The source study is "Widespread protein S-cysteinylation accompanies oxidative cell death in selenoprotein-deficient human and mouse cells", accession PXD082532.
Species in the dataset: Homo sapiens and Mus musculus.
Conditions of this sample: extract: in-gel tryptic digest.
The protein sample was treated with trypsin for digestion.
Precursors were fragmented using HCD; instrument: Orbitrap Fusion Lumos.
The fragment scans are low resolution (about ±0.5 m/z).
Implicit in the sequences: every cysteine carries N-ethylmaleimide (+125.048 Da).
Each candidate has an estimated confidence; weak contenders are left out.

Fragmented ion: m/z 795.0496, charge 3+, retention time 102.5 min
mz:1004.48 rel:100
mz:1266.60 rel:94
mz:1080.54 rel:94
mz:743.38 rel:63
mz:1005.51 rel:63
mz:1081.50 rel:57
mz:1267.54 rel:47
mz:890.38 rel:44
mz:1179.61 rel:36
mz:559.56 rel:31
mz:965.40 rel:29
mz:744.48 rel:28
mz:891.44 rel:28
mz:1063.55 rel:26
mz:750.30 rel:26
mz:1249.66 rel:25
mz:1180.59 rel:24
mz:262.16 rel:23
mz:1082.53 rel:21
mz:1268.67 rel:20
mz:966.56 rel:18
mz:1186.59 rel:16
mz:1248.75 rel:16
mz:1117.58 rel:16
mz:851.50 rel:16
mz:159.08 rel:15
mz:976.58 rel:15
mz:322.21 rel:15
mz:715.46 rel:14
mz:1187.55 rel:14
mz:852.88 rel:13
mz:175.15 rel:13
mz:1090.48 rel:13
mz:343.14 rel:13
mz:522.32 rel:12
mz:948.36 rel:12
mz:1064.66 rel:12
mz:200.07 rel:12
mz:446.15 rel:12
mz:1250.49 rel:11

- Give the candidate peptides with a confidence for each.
  SVREDGVFNISVDNTCSLFR
Confidence: 0.99

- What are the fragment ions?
  1004.48 b9 | 1266.60 y10 | 1080.54 y8 | 743.38 b7 | 1005.51 b9 iso1 | 1081.50 y8 iso1 | 1267.54 y10 iso1 | 890.38 b8 | 1179.61 y9 | 559.56 b10++ | 965.40 y7 | 744.48 b7 iso1 | 891.44 b8 iso1 | 1063.55 y8-NH3 | 750.30 y5 | 1180.59 y9 iso1 | 966.56 y7 iso1 | 1186.59 b11-H2O | 1117.58 b10 | 851.50 y6 | 159.08 a2 | 322.21 y2 | 1187.55 b11-H2O iso1 | 175.15 y1 | 1090.48 y18-NH3++ or y18-H2O++ | 343.14 b3 | 522.32 y4 | 1064.66 y8-NH3 iso1

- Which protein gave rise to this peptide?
  GMP synthase [glutamine-hydrolyzing] (GMPS, P49915, Homo sapiens), residues 122 to 141.

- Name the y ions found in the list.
  y1, y2, y4, y5, y6, y7, y8, y9 and y10.

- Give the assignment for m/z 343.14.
  That peak, m/z 343.14, is b3: the first 3 residues (SVR), charge 1+.

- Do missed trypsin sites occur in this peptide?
  After R3; 1 in total.